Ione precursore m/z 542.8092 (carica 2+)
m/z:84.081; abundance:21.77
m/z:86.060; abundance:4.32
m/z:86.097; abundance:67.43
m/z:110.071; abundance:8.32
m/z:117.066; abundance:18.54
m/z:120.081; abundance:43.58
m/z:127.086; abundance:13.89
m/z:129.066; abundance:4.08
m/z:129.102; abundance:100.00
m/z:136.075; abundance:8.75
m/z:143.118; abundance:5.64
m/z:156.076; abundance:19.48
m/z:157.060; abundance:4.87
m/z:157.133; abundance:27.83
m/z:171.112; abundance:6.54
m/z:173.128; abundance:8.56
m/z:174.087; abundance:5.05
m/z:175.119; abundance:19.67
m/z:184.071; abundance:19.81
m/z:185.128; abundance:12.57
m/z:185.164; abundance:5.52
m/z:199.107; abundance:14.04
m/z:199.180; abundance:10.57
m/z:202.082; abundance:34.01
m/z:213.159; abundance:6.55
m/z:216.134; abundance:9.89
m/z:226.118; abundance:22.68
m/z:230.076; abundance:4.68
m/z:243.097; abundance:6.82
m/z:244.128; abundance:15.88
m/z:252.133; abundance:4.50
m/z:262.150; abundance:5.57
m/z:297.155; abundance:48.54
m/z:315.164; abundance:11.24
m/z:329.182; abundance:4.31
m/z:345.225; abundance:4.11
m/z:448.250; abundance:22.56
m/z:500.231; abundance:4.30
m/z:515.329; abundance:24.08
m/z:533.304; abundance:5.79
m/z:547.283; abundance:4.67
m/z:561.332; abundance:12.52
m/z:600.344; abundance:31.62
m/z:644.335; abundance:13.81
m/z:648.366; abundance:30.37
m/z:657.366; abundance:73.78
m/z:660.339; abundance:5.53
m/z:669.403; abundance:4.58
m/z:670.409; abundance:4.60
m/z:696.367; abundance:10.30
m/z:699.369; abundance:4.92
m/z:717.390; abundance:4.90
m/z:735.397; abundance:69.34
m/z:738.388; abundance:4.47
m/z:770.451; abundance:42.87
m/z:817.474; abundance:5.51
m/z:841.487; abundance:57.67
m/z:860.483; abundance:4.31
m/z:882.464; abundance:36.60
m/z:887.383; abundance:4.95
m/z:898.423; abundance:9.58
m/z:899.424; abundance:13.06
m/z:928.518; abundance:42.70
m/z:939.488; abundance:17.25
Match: [+57.0215]-VSALGPGGLTR 80%
Measured neutral mass: 1083.604 Da
Matched peaks: 86.10 Imm-L/I, 129.10 a1, 143.12 internal-LG-CO, 157.13 internal-AL-CO, 171.11 internal-LG, 175.12 y1, 185.13 internal-AL, 216.13 a2, 226.12 b2-H2O, 244.13 b2, 297.16 b3-H2O, 315.16 b3, 329.18 y7(2+), 600.34 y6, 657.37 y7, 696.37 b8, 770.45 y8, 841.49 y9, 928.52 y10

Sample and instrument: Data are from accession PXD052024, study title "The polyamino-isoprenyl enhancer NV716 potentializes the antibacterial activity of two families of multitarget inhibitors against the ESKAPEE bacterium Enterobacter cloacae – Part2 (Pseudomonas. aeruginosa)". The sample was taken from Pseudomonas aeruginosa BWHPSA046. Sample conditions: strain: PAO1; material: total cell lysate; extract: streptavidin enrichment of desthiobiotin-clicked proteins. Digestion: trypsin. The instrument was Q Exactive Plus. Note that fragments of known charge are reported as if singly charged.